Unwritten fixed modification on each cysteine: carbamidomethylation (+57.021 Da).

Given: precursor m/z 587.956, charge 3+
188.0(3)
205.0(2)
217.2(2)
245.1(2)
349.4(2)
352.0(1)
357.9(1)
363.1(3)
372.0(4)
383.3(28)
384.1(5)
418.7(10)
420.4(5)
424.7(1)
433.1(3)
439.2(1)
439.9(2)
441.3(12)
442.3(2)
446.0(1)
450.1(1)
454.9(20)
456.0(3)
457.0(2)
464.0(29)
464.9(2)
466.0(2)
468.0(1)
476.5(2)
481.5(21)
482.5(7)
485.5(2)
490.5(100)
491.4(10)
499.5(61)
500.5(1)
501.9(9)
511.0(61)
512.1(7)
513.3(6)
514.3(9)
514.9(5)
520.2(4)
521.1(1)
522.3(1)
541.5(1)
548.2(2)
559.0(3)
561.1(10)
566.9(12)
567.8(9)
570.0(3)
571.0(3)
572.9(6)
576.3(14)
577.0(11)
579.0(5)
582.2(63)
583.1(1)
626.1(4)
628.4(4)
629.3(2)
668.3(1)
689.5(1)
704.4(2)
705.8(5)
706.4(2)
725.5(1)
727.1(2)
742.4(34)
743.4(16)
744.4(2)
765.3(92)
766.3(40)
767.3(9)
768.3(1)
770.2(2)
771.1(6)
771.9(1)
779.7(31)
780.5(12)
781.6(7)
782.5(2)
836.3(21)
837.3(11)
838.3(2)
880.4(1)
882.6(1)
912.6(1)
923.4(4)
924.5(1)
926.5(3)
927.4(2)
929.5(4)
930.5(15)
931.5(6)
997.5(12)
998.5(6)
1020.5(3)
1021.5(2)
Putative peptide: SLRATVNPSAPRCM(ox)W
Probability correct: 99%
Other candidates: none
Calculated mass: 1760.8450 Da; Intensity explained: 69%; Bonds covered: 7 of 14; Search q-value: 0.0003; Protein's organism: Homo sapiens; Specificity: one end was not made by the enzyme; Residues whose order the peaks leave open: S1-V6, P11-R12, C13-M14
Fragment ions: 490.5 b10-H2O²⁺ | 765.3 y5 | 582.2 p-H2O³⁺ | 499.5 b10²⁺ | 511.0 y8²⁺ | 766.3 y5 M+1 | 742.4 b7 | 779.7 b14²⁺ | 464.0 b9²⁺ | 383.3 y5²⁺ | 836.3 y6 | 454.9 b9-H2O²⁺ | 743.4 b7 M+1 | 997.5 b10 | 837.3 y6 M+1 | 418.7 y6²⁺ | 501.9 y8-H2O²⁺ | 998.5 b10 M+1 | 420.4 b8²⁺ | 923.4 y7 | 628.4 b6 | 626.1 b12²⁺ | 926.5 b9 | 1020.5 y8 | 205.0 y1 | 1021.5 y8 M+1 | 927.4 b9 M+1 | 924.5 y7 M+1

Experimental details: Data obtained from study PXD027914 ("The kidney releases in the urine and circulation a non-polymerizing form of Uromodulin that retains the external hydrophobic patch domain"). The sample derives from Homo sapiens. Sample details: method: Orbitrap Fusion Lumos, chymotrypsin digest, CID. Protease: chymotrypsin. Fragmented by CID. The fragment scans are low resolution (about ±0.5 m/z).